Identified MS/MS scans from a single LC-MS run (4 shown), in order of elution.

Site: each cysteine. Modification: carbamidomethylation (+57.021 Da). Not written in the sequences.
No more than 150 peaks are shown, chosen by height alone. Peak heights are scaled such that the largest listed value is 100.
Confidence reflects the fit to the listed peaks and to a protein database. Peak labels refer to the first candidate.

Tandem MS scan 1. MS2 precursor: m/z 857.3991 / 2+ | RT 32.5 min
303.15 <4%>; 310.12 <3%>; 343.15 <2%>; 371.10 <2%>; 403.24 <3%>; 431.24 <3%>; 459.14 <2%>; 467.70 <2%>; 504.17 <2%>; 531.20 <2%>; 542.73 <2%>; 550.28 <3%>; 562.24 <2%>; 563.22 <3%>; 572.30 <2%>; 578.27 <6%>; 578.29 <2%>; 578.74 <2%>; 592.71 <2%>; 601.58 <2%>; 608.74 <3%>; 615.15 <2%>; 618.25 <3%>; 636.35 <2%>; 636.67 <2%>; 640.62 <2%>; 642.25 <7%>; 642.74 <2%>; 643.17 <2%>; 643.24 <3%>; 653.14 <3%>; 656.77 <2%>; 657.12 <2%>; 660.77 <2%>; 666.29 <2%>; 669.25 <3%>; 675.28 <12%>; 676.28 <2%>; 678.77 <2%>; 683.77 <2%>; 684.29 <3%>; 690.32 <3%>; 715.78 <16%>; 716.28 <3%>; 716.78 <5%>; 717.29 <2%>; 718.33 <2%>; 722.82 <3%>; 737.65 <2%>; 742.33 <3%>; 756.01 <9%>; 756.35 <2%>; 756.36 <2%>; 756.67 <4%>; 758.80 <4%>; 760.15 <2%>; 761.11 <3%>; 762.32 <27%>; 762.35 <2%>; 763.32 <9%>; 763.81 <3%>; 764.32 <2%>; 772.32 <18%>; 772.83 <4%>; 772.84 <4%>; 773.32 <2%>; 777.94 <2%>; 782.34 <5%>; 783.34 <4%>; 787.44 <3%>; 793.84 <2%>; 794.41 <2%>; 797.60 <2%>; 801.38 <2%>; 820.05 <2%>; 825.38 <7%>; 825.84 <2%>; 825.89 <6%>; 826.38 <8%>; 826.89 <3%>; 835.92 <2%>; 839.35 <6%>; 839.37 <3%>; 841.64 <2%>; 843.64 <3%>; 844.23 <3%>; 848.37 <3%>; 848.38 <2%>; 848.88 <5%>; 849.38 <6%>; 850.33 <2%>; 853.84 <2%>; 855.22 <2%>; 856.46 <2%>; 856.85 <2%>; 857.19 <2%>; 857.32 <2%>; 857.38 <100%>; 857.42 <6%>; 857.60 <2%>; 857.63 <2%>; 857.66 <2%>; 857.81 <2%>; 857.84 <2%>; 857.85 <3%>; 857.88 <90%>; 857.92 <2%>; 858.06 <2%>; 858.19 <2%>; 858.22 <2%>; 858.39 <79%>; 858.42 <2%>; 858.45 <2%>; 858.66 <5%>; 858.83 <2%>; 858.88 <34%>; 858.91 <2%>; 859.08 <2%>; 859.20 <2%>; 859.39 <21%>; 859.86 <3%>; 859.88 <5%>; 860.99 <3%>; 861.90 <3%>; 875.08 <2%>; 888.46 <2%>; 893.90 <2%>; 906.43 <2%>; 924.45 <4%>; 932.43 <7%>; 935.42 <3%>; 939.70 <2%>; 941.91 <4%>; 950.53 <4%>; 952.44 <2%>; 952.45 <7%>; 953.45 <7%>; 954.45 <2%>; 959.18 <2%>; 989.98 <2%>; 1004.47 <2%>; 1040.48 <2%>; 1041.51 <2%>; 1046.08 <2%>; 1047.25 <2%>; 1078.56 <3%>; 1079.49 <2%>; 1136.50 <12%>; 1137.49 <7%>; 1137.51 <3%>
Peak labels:
y3 303.15
y6 618.25
y7 675.28
y8 762.32
y10 932.43
y11 1079.49
y12 1136.50
y14^2+ 715.78
y15^2+ 772.32
b4 431.24
b5 578.27
b7 782.34
b8 839.35
b9 952.45
a4 403.24
a5 550.28
parent-H2O^2+ 848.37
y7 13C 676.28
y12 13C 1137.49
Possible sequences:
#1 GILFM[+15.9949]GM[+15.9949]GISGGEEGAR	secure, 99%
Elemental formula: C71H116N20O25S2; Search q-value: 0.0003

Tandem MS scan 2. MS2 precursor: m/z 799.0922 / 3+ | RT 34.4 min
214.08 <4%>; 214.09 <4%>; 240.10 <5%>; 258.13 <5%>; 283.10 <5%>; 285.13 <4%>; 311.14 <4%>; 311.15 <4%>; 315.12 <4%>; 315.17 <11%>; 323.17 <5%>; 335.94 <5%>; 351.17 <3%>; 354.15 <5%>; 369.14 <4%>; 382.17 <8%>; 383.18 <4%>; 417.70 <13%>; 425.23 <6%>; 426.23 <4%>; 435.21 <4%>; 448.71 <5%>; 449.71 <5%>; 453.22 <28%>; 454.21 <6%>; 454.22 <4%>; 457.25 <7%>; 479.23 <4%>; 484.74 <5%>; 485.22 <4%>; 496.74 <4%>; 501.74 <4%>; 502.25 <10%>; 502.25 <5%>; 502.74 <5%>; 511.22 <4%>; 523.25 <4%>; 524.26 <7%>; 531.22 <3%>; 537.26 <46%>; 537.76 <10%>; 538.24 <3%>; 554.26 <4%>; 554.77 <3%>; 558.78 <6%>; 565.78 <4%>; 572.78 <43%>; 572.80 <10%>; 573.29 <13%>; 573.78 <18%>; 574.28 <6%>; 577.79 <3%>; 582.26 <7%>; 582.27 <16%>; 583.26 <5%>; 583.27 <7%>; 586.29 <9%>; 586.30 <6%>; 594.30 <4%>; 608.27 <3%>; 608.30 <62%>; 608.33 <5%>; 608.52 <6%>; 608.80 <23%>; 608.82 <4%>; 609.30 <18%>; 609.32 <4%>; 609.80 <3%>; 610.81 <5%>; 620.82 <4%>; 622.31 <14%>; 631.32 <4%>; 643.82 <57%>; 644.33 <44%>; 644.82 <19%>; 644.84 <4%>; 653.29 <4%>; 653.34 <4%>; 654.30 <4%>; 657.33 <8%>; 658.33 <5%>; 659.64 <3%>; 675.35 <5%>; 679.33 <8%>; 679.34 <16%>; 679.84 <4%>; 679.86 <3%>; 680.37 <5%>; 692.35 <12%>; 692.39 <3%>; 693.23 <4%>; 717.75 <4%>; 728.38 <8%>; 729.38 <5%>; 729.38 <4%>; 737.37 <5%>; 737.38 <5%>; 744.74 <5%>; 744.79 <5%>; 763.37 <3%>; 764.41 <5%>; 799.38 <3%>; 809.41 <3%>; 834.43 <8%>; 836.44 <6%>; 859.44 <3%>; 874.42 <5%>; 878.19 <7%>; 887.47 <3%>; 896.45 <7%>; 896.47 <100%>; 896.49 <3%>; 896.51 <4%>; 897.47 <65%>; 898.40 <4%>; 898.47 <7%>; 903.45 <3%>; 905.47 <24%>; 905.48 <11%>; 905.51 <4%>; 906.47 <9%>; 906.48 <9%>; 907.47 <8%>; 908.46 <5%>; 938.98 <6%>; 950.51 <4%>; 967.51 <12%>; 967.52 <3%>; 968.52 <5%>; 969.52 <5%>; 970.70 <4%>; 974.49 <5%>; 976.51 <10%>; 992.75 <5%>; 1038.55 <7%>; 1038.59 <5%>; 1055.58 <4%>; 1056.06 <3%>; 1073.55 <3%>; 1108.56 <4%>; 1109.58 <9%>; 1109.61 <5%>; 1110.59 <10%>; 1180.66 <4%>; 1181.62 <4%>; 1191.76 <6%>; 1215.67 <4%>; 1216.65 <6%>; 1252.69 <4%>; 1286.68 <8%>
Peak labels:
y3 315.17
y5 457.25
y6 586.29
y7 657.33
y8 728.38
y10 896.47
y11 967.51
y12 1038.55
y13 1109.58
y14 1180.66
b4 285.13
b5 382.17
b6 453.22
b9 692.35
b10 763.37
b11^2+ 417.70
b12 905.47
b14 1073.55
b14^2+ 537.26
b15^2+ 572.78
b16 1215.67
b16^2+ 608.30
b17 1286.68
b17^2+ 643.82
b18^2+ 679.34
b6 13C 454.21
y8 13C 729.38
Possible sequences:
#1 GLGGPAPAAAAAPAAAAAAAPAAAEAAPAK	secure, 99%
Elemental formula: C105H171N31O33; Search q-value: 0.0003

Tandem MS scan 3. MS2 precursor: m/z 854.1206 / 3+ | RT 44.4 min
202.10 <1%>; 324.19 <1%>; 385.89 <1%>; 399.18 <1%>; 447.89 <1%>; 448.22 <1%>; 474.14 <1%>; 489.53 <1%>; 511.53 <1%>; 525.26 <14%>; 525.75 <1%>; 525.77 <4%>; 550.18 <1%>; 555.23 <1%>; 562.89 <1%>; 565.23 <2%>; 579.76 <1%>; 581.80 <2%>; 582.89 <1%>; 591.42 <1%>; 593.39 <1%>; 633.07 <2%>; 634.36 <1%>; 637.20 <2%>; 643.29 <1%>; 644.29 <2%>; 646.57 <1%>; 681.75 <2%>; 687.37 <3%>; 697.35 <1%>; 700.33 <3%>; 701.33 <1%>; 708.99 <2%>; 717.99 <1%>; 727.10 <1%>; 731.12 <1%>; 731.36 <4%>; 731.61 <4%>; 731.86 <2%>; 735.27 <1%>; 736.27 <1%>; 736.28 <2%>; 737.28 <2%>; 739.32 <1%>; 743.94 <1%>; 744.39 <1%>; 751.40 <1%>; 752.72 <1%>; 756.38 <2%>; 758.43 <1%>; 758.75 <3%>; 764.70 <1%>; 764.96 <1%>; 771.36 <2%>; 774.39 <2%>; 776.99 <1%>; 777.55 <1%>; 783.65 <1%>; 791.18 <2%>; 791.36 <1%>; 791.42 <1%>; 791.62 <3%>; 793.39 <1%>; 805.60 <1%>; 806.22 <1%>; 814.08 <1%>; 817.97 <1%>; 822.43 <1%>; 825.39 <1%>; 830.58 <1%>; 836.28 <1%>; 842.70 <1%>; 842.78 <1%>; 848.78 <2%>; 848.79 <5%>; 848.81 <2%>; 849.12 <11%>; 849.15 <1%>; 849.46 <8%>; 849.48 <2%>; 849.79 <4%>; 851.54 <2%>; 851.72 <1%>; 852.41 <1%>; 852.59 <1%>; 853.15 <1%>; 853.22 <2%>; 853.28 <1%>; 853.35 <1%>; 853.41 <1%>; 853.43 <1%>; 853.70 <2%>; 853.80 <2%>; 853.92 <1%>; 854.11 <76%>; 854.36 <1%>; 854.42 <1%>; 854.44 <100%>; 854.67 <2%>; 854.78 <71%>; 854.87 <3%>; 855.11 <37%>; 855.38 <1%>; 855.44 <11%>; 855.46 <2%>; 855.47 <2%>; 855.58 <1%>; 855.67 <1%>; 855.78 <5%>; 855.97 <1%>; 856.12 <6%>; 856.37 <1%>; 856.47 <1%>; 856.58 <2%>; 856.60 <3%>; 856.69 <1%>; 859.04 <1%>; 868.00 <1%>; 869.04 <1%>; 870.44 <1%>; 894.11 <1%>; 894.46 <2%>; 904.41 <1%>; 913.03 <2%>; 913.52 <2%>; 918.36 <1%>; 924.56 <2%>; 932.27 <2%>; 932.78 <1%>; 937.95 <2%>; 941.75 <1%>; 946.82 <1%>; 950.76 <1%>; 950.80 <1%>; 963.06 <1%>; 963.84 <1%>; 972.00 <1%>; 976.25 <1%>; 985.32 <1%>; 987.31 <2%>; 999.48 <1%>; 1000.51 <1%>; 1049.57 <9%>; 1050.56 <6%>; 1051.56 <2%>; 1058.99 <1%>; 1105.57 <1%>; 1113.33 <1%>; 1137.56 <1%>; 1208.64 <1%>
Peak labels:
y8 758.43
y11 1049.57
y11^2+ 525.26
y12^2+ 581.80
y17^2+ 849.12
y18^2+ 913.03
b4 474.14
b5 637.20
b6 736.28
b13^2+ 756.38
b20^2+ 1058.99
y11 13C 1050.56
Possible sequences:
#1 DGDWYVKPNLPIIPGHEGAGVVVK	secure, 99%
Elemental formula: C119H182N30O33; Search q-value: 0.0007

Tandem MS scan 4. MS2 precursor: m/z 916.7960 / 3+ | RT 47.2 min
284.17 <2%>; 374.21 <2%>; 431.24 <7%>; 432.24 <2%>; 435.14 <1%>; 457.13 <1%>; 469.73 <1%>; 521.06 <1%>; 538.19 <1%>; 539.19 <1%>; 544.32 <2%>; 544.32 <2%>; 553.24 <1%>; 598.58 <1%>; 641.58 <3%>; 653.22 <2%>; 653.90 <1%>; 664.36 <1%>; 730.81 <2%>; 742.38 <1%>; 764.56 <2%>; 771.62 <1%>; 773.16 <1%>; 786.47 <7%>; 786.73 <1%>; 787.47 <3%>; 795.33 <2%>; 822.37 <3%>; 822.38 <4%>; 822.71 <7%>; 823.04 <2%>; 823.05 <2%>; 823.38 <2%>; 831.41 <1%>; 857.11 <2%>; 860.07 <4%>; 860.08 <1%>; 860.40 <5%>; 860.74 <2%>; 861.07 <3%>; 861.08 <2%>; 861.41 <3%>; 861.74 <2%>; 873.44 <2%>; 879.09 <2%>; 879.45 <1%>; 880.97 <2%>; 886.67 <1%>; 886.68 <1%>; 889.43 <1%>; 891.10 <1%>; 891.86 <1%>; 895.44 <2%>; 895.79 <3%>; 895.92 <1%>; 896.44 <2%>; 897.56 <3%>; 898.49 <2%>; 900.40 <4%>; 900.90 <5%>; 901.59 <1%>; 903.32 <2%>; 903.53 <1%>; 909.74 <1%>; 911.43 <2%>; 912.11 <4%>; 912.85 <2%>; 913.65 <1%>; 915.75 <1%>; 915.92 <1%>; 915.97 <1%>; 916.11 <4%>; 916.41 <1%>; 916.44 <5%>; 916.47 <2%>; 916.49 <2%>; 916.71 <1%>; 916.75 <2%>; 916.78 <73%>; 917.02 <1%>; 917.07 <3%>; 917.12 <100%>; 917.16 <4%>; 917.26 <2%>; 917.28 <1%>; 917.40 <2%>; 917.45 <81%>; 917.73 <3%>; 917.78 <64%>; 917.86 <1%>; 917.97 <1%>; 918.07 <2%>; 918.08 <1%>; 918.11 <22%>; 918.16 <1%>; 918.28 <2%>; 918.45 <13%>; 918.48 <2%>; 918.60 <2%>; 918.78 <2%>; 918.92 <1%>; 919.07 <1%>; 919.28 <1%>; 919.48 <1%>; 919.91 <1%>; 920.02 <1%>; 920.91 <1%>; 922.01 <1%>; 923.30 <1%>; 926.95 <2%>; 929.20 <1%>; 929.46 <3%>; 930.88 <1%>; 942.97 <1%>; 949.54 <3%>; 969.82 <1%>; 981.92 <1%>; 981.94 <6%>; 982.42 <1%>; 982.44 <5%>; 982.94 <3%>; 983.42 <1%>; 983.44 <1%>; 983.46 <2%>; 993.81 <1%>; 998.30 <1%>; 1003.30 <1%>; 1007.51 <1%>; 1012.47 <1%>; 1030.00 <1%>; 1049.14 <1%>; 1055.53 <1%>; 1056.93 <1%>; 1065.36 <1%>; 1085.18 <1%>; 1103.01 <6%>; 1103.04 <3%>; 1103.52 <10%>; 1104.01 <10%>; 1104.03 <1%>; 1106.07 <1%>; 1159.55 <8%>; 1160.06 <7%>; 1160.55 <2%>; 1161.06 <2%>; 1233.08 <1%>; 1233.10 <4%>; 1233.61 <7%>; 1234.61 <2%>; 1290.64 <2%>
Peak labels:
y4 538.19
y5 653.22
y12^2+ 730.81
y13^2+ 795.33
y15^2+ 900.90
y16^2+ 981.94
y17^2+ 1103.52
y18^2+ 1160.06
y19^2+ 1233.10
y19^3+ 822.71
y20^3+ 860.40
b3 284.17
b4 431.24
b5 544.32
b6 786.47
b7 949.54
b18^2+ 1106.07
b4 13C 432.24
Possible sequences:
#1 GILFIK[+114.0429]YPIEHGIVTNWDDM[+15.9949]EK	secure, 99%
Elemental formula: C126H190N30O37S; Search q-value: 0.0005

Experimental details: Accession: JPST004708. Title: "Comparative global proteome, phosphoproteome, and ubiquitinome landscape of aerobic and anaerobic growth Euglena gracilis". The specimen is from Euglena gracilis. Sample conditions: strain: NIES-48; material: cells; treatment: anaerobic (sealed, dark, no shaking, 2 days); medium: nitrogen-free modified Cramer-Myers medium pH 3.5; extract: K-epsilon-GG ubiquitin remnant peptide enrichment; method: timsTOF HT, 60 min gradient, DDA. The protein sample was treated with trypsin for digestion. The fragment scans are low resolution (about ±0.5 m/z).